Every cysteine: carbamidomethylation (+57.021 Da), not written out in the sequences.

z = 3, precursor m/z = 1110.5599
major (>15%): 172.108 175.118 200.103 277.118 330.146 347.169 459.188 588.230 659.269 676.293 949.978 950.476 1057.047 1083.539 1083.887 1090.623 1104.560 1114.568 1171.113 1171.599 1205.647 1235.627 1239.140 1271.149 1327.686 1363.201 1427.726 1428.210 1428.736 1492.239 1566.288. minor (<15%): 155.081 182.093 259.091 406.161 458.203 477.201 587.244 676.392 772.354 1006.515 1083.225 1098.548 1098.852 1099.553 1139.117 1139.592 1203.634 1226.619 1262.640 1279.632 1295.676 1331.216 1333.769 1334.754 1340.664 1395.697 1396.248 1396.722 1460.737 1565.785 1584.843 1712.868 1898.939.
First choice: QAFEEAIAELDTLGEESYKDSTLIM(ox)QLLR (probable)
Mods: oxidation on M25; Elemental formula: C145H233N35O52S; Theoretical neutral mass: 3328.6385 Da; Error: +5.8 ppm; Intensity explained: 75%; Precursor neutral mass: 3328.658 Da
Annotation:
- 1271.149: y22 2+
- 659.269: b6-NH3
- 1327.686: y23 2+
- 200.103: b2
- 1104.560: p-H2O 3+
- 1239.140: y22-CH4SO 2+
- 1235.627: y21 2+
- 347.169: b3
- 1363.201: y24 2+
- 1114.568: y19 2+
- 1566.288: y27 2+ iso1
- 172.108: a2
- 588.230: b5-NH3
- 330.146: b3-NH3
- 1171.113: y20 2+
- 950.476: y16 2+ iso1
- 277.118: internal FE
- 676.293: b6
- 175.118: y1
- 1057.047: y18 2+
- 1205.647: y10
- 1492.239: y26 2+
- 459.188: b4-NH3
- 1090.623: y9
- 1427.726: y25 2+
- 949.978: y16 2+
- 1898.939: y16
- 587.244: b5-H2O
- 1565.785: y27 2+
- 477.201: internal AFEE
- 1262.640: y22-NH3 2+
- 1006.515: y17 2+
- 1295.676: y23-CH4SO 2+
- 1226.619: y21-H2O 2+
- 1712.868: y14
- 406.161: internal FEE
- 458.203: b4-H2O
- 772.354: b7-NH3
- 1333.769: y11
- 182.093: b2-H2O
- 676.392: y5
- 259.091: internal EE

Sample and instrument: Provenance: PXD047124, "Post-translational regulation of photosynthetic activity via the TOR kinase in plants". Species: Nicotiana benthamiana. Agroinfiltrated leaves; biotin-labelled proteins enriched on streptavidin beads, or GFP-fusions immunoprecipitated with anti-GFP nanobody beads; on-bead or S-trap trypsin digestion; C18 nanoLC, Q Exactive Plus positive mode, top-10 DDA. Sample details: material: leaf; treatment: biotin labelling; time: 2 h; extract: streptavidin enrichment of biotinylated proteins. Enzyme: trypsin. Precursors were fragmented using HCD.